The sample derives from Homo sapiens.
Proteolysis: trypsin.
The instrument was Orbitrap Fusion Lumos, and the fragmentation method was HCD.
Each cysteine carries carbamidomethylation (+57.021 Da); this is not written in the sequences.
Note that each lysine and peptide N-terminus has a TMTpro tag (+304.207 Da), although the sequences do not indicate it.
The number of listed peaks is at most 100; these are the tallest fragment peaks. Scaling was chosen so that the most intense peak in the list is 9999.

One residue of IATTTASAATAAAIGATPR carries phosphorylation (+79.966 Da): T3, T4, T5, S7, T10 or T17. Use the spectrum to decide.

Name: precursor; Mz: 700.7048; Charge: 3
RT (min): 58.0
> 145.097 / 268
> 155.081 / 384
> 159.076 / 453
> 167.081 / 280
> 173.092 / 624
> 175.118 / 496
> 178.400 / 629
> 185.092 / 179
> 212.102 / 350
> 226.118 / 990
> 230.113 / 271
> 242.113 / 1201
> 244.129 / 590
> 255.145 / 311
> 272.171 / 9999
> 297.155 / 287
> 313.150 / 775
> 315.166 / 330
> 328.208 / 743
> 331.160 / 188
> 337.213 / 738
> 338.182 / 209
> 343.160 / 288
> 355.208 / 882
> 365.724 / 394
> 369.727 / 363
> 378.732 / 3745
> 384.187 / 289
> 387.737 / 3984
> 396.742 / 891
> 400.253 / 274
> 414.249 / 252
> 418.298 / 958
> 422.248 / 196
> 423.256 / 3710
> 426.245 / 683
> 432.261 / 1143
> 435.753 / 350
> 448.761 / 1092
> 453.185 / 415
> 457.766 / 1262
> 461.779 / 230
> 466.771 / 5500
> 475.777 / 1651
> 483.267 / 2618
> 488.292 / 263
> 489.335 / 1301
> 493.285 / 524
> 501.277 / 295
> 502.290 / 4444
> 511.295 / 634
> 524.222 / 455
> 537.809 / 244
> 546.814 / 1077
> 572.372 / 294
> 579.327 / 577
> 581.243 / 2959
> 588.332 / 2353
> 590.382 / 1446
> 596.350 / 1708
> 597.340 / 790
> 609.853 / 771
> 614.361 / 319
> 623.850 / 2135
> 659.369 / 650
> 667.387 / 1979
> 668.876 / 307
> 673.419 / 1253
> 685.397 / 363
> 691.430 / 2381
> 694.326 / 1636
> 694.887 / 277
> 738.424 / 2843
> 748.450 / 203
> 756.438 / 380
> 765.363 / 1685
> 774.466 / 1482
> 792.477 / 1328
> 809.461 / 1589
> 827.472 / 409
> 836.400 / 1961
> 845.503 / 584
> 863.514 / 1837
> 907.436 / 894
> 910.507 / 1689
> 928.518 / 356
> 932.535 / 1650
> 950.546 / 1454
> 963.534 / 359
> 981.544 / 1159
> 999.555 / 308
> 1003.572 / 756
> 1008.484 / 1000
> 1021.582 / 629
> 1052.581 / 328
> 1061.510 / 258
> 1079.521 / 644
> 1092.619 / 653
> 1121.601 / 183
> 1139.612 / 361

It is on T17, making the peptide IATTTASAATAAAIGAT[Phospho]PR. Evidence: y5 at 581.243, y7 at 765.363 and y8 at 836.400. Fits T17. Does not fit T10. Ion(s) y5 at 581.243, y7 at 765.363 and y8 at 836.400: match for T17, no match for S7. The modification must be on T17, not on T5, to fit y5 at 581.243, y8 at 836.400 and b6 at 863.514.

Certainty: very strong, 99%
Peak identities:
145.097  internal-AT-CO
155.081  internal-AT-H2O
159.076  internal-AS
173.092  internal-AT
175.118  y1
212.102  internal-ASA-H2O
226.118  internal-AAT-H2O
230.113  internal-ASA
244.129  internal-AAT
255.145  y2-NH3
272.171  y2
315.166  internal-AATA
331.160  internal-TASA
355.208  y3-H3PO4
418.298  b1
426.245  y4-H3PO4
453.185  y3
483.267  y5-H3PO4
489.335  b2
524.222  y4
572.372  b3-H2O
581.243  y5
590.382  b3
596.350  y6-H3PO4
667.387  y7-H3PO4
673.419  b4-H2O
691.430  b4
694.326  y6
738.424  y8-H3PO4
765.363  y7
774.466  b5-H2O
792.477  b5
809.461  y9-H3PO4
836.400  y8
845.503  b6-H2O
863.514  b6
907.436  y9
910.507  y10-H3PO4
932.535  b7-H2O
950.546  b7
981.544  y11-H3PO4
1003.572  b8-H2O
1008.484  y10
1021.582  b8
1052.581  y12-H3PO4
1061.510  y11-H2O
1079.521  y11
1092.619  b9
1139.612  y13-H3PO4